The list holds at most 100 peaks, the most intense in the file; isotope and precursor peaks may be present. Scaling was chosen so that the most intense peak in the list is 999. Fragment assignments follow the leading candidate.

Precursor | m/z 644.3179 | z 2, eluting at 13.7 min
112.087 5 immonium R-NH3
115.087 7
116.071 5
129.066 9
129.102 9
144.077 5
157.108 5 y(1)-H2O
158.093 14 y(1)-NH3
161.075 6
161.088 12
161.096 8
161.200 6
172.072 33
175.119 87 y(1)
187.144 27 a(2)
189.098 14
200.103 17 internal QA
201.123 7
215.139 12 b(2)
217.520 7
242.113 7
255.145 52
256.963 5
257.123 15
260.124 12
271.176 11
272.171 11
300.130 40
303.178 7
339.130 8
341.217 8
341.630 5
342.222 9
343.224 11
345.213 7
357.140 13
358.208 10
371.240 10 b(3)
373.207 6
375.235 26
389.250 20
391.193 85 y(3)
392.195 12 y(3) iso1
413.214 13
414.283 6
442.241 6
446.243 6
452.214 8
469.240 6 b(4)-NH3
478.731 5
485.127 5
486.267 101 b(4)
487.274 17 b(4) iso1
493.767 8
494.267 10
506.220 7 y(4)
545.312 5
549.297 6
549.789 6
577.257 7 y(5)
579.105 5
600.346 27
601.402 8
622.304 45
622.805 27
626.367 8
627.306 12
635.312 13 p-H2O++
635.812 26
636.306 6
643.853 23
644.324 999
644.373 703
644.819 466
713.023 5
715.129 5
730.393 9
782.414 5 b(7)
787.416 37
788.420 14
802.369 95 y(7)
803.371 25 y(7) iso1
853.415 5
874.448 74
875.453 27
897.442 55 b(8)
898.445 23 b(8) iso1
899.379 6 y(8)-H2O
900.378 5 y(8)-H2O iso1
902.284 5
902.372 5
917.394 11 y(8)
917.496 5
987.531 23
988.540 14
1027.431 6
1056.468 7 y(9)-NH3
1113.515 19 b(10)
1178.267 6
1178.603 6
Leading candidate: TLRDPQADSER
Probability: 99%
Mods: none
Elemental formula: C51H86N18O21
Monoisotopic mass: 1286.6215 Da
Share of listed intensity explained: 18%
Backbone bonds with an ion: 7 of 10
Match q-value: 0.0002
Taxon: Phaffia rhodozyma
Order taken from the database: T1-L2, P5-Q6, S9-E10

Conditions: The sample comes from Phaffia rhodozyma. Conditions of this sample: strain: CBS 6938; genotype: wild type; material: cells; time: 12 h culture; extract: K-ε-GG ubiquitin remnant peptide enrichment. For digestion, trypsin was used. Fragmentation: HCD; instrument: Q Exactive HF-X.